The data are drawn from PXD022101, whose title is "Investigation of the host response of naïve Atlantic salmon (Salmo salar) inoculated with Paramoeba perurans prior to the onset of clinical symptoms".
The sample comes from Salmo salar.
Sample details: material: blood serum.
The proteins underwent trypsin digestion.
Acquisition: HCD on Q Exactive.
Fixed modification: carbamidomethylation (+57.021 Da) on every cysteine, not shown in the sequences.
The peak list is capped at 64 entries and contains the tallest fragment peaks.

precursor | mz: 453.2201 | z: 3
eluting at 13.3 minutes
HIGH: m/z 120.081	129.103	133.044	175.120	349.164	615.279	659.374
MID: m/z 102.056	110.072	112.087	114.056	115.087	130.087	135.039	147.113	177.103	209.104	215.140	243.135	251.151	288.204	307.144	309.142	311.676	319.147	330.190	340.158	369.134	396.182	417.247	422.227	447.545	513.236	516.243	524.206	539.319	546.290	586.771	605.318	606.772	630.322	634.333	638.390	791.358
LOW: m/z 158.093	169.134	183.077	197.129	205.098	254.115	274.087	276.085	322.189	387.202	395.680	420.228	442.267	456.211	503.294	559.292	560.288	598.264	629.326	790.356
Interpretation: KGFNCESGFRR
Estimated probability: 0.99
Formula: C57H88N20O17S
Calculated monoisotopic mass: 1356.6357 Da
Precursor mass error: +2.0 ppm
Explained intensity: 32%
Cleavages seen: 6 of 10
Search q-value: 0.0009
Source protein: Complement C4 (LOC106573398, A0ABM3EVL7)
Location: 646-656
Neutral mass: 1356.638 Da
Order not shown by the fragments: C5-E6, S7-R10
Ion assignments:
  615.279 y10 2+
  175.120 y1
  133.044 immonium C(cam)
  120.081 immonium F
  447.545 precursor-NH3 3+
  586.771 y9 2+
  311.676 y5 2+
  513.236 y8 2+
  102.056 immonium E
  112.087 immonium R-NH3
  606.772 y10-NH3 2+
  605.318 y5-NH3
  158.093 y1-NH3
  456.211 y7 2+